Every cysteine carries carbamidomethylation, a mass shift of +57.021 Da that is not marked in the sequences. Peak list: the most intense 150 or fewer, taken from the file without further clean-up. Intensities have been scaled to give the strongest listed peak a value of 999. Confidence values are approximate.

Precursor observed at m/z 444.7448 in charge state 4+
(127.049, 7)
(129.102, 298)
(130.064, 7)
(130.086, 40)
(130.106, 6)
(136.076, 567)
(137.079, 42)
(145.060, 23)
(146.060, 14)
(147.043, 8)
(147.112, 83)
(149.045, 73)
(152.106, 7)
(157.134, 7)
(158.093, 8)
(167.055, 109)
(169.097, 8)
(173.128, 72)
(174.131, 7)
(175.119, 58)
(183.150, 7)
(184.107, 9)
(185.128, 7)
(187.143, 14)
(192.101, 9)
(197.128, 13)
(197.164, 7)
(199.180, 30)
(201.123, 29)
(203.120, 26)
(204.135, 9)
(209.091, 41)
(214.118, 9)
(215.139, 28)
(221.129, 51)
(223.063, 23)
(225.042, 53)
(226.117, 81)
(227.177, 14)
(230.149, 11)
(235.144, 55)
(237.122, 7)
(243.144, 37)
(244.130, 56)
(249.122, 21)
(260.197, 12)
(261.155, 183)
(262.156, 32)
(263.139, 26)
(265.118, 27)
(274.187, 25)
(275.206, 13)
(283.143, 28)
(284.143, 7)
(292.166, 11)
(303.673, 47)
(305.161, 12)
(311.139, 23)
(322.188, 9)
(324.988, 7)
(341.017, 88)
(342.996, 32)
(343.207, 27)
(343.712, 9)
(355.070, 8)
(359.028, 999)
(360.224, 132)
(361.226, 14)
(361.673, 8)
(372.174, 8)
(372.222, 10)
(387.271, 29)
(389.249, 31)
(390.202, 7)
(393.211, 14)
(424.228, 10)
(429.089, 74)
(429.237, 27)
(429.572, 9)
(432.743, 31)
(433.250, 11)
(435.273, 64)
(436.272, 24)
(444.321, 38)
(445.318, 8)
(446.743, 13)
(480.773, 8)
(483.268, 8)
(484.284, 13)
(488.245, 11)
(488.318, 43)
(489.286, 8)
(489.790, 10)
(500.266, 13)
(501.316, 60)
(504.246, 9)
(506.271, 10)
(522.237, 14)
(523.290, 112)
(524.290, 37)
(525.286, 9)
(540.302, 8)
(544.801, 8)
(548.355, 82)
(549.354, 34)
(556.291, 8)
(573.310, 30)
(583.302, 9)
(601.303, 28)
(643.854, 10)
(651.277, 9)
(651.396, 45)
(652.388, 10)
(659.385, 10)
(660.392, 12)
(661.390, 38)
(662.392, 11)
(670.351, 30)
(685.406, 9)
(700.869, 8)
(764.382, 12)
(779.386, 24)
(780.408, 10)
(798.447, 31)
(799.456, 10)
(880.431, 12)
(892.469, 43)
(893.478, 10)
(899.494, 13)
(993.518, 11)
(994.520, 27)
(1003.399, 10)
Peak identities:
- y(1), 147.112
- y(2), 261.155
- y(3), 360.224
- y(4), 523.290
- y(5), 670.351
- b(2), 292.166
- b(3), 393.211
- b(6), 779.386
- b(6)²⁺, 390.202
- b(7), 892.469
- b(7)²⁺, 446.743
- y(1)-H2O, 129.102
- y(1)-NH3, 130.086
- y(2)-H2O, 243.144
- y(2)-NH3, 244.130
- y(4)-NH3, 506.271
- b(9)-H2O²⁺, 544.801
- internal-EEI, 372.174
- Imm-Y, 136.076
- y(1)-H2O M+1, 130.106
- Imm-Y M+1, 137.079
- y(2) M+1, 262.156
- y(3) M+1, 361.226
- y(4) M+1, 524.290
- b(7) M+1, 893.478
Peptide matches:
1. KYTKEEILTFYVNK [high]
PTMs: none
Error: -0.2 ppm
Intensity explained: 35%
Bond coverage: 9 of 13
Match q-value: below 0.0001
Protein: Penicillin-binding protein PBP1A (pbp1a, A0AAX1K0V0)
Position in protein: 190-203
Precursor neutral mass: 1774.950 Da
Order taken from the database: K1-Y2, K4-E6, L8-T9

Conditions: Organism(s): Streptococcus mutans serotype C. Experimental condition: material: cytoplasmic membrane; medium: Terleckyj defined medium; genotype: wild type. Cleavage enzyme: trypsin. Measurements were performed with Q Exactive HF as the instrument.